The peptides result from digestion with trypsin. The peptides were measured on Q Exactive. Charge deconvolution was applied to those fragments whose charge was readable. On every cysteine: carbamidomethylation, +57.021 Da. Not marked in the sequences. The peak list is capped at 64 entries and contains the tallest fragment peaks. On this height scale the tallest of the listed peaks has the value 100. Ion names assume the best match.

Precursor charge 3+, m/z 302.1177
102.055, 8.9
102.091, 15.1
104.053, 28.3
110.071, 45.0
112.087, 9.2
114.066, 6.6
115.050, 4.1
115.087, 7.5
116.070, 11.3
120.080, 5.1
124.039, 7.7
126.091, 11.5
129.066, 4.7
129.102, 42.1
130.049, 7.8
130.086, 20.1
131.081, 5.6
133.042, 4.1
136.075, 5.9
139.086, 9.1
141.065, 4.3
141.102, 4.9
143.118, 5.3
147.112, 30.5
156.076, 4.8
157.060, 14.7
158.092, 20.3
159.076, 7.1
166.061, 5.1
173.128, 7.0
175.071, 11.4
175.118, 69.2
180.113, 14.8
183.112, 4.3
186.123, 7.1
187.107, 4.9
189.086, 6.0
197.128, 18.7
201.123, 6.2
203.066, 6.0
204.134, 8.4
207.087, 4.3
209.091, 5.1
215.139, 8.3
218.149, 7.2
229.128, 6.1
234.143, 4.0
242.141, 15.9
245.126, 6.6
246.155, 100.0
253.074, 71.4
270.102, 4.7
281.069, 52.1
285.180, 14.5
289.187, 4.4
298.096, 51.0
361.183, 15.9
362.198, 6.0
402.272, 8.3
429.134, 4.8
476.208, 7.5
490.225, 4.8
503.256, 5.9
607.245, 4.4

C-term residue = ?
Arginine (R).

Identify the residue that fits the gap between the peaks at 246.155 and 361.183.
Between the peaks lies a gap of 115.028, matching aspartate (D), for which the residue mass is 115.027.

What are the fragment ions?
175.12 [y1 +R], 246.16 [y2 +A], 361.18 [y3 +D], 476.21 [y4 +D], 607.25 [y5 +M], 298.10 [b2 +CH], 429.13 [b3 +M], 158.09 [y1-NH3], 229.13 [y2-NH3], 133.04 [a1], 270.10 [a2], 104.05 [immonium M], 110.07 [immonium H], 112.09 [immonium R-NH3]

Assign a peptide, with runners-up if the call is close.
CHMDDAR, 98%

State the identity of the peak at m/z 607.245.
m/z 607.245 is labelled y5, which refers to the last 5 residues (MDDAR), charge 1+.